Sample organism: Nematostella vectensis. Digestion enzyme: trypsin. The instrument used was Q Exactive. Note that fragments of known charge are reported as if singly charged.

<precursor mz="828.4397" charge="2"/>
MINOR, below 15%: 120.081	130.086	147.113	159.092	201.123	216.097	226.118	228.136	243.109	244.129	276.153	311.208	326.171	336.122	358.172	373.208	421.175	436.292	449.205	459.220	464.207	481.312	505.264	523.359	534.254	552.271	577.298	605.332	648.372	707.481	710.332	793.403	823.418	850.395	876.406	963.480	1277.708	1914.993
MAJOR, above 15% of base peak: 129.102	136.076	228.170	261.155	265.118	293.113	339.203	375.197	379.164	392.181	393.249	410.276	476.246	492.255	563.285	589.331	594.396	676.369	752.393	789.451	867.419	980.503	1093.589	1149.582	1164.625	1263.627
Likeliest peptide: VKC[+47.9847]LALLDYLTNNK - good
Modifications: trioxidation on C3; Formula: C72H122N18O24S; Calculated mass: 1654.8600 Da; Precursor error: +2.9 ppm; Intensity explained: 67%; From protein: Vitellogenin (NEMVEDRAFT_v1g205229, A7S177); Order taken from the database: V1-K2
Fragment assignments: 129.10 -> y1-H2O, 130.09 -> y1-NH3, 136.08 -> Imm-Y, 147.11 -> y1, 216.10 -> int TN, 228.17 -> b2, 244.13 -> y2-NH3, 261.16 -> y2, 336.12 -> int C[+47.9847]LA, 358.17 -> y3-NH3, 375.20 -> y3, 379.16 -> b3, 392.18 -> int LDY, 449.21 -> int C[+47.9847]LAL, 459.22 -> y4-NH3, 476.25 -> y4, 505.26 -> int LLDY, 563.29 -> b5, 589.33 -> y5, 648.37 -> a6, 676.37 -> b6, 752.39 -> y6, 789.45 -> b7, 850.40 -> y7-NH3, 867.42 -> y7, 963.48 -> y8-NH3, 980.50 -> y8, 1093.59 -> y9, 1164.63 -> y10, 1277.71 -> y11